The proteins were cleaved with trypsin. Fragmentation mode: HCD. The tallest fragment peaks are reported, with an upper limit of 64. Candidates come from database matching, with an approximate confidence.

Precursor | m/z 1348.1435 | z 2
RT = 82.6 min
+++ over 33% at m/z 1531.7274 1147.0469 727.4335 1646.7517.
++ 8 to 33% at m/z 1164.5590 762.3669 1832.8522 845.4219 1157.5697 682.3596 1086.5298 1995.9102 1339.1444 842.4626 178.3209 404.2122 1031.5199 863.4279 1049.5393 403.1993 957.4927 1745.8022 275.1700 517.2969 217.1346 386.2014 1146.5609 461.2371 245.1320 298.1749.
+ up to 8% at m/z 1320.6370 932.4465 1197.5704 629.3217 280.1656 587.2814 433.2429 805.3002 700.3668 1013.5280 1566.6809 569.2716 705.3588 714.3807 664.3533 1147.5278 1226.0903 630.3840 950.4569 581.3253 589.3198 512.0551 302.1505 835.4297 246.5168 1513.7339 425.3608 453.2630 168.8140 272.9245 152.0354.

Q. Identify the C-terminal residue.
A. That is lysine (K).

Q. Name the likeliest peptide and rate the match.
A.
1. MLGTPSLYSVDPNYAEDDPLLEQK (0.99)

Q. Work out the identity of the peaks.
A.
275.1700 → y2
404.2122 → y3
517.2969 → y4
630.3840 → y5
727.4335 → y6
842.4626 → y7
957.4927 → y8
1086.5298 → y9
1157.5697 → y10
1320.6370 → y11
1531.7274 → y13
1646.7517 → y14
1745.8022 → y15
1832.8522 → y16
1995.9102 → y17
1147.0469 → y20++
1197.5704 → y21++
1226.0903 → y22++
245.1320 → b2
302.1505 → b3
403.1993 → b4
587.2814 → b6
700.3668 → b7
863.4279 → b8
950.4569 → b9
1049.5393 → b10
1164.5590 → b11
386.2014 → y3-H2O
1513.7339 → y13-H2O
569.2716 → b6-H2O
682.3596 → b7-H2O
845.4219 → b8-H2O
932.4465 → b9-H2O
1031.5199 → b10-H2O
1146.5609 → b11-H2O
217.1346 → a2
1339.1444 → precursor-H2O++
280.1656 → internal PSL-H2O
298.1749 → internal PSL
461.2371 → internal PSLY
581.3253 → internal PLLEQ

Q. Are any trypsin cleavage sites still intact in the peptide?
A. No missed cleavages.